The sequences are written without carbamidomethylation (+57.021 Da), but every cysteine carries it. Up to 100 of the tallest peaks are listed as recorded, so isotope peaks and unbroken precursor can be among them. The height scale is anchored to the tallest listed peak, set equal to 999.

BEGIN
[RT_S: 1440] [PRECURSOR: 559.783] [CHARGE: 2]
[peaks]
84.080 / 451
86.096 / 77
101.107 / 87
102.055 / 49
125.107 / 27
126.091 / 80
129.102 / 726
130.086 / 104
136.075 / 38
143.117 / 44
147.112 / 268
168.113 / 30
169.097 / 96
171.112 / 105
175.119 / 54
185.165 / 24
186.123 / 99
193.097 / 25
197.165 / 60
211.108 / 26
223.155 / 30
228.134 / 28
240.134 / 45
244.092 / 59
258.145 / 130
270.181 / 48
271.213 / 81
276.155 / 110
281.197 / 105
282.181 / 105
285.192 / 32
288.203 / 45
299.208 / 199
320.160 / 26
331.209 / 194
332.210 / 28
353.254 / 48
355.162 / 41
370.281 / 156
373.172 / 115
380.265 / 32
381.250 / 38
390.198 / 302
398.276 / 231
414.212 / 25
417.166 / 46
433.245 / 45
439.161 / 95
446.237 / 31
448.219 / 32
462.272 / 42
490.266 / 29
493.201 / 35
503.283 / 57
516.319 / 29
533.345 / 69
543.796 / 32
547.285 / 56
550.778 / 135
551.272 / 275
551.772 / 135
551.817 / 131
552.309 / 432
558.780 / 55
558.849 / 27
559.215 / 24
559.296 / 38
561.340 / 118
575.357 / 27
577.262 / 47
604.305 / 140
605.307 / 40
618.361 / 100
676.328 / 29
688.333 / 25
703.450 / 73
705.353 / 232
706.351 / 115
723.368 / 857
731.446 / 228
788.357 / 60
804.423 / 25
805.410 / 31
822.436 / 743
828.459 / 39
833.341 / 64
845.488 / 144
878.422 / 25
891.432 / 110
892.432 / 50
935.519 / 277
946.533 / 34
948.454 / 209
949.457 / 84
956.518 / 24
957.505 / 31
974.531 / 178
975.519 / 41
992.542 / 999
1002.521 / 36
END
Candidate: [+42.0106]-KGWTGTDVGR - 65%
Precursor neutral mass: 1117.551 Da
Peak assignments: K-NH3 immonium = 84.080 | K immonium = 101.107 | a1 = 143.117 | b1 = 171.112 | y1 = 175.119 | b2-NH3 = 211.108 | b2 = 228.134 | y3 = 331.209 | y3 13C = 332.210 | b3 = 414.212 | y4 = 446.237 | y5 = 547.285 | p-H2O 2+ = 550.778 | p-NH3 2+ = 551.272 | p-NH3 2+ 13C = 551.772 | y6 = 604.305 | y6 13C = 605.307 | y7-NH3 = 688.333 | y7 = 705.353 | y7 13C = 706.351 | b7 = 788.357 | y8 = 891.432 | y8 13C = 892.432 | y9 = 948.454 | y9 13C = 949.457

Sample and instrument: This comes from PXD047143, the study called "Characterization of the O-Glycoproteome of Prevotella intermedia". Sample origin: Prevotella intermedia ATCC 25611 = DSM 20706. Sample details: strain: ATCC 25611. Proteins were cut into peptides with trypsin. The instrument used was Orbitrap Fusion Lumos.